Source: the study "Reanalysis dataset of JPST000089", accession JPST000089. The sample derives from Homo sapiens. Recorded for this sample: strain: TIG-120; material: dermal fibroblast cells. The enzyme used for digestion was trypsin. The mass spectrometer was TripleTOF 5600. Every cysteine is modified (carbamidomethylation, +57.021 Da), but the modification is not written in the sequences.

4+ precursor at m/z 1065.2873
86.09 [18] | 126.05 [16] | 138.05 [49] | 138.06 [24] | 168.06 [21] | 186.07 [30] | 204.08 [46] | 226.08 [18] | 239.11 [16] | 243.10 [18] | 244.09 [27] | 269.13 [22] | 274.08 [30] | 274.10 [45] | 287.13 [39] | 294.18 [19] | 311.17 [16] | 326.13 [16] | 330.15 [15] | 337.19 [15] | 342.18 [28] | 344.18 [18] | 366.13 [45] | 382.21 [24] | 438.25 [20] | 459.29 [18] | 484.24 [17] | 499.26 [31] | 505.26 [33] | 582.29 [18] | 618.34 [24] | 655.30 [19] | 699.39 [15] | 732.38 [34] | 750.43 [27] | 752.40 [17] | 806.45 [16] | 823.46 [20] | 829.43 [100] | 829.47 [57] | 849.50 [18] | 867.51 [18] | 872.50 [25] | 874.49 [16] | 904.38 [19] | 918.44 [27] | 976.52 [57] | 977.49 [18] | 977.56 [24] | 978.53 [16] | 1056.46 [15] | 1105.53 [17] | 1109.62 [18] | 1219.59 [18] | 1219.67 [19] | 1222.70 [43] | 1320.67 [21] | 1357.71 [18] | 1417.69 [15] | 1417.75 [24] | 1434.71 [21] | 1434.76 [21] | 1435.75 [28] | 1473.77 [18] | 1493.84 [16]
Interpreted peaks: 505.26 -> y4; 618.34 -> y5 +I; 732.38 -> y6 +N; 829.43 -> y7 +P; 976.52 -> y8 +F; 1105.53 -> y9 +E; 1219.59 -> y10 +N; 1434.71 -> y12 +NT; 287.13 -> b3 +ANT; 867.51 -> b9; 1109.62 -> b11 +QN; 1222.70 -> b12 +L; 1493.84 -> b15 +PSS; 344.18 -> y2-NH3; 1417.69 -> y12-NH3; 269.13 -> b3-H2O; 382.21 -> b4-H2O; 750.43 -> b8-H2O; 849.50 -> b9-H2O; 977.56 -> b10-H2O; 978.53 -> b10-NH3; 342.18 -> internal-VQN; 499.26 -> internal-PSSVQ
Sequences that fit:
* ANTLGPTLVQNLPSSVQTVCESWNNINTNEFPNIGSWR, highly likely, 90%
Modified residues: only the fixed ones
Monoisotopic mass: 4257.0549 Da
Precursor mass error: +15.3 ppm
Share of listed intensity explained: 40%
Backbone bonds with an ion: 13 of 37
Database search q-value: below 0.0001
Protein match: E3 ubiquitin-protein ligase UBR4 (UBR4, Q5T4S7)
Residues: 1211-1248
Species: Homo sapiens
Measured neutral mass: 4257.120 Da
Residues the ladder does not order: A1-T3, L4-V9, Q10-N11, P13-S15, V16-I26, N27-T28, G35-R38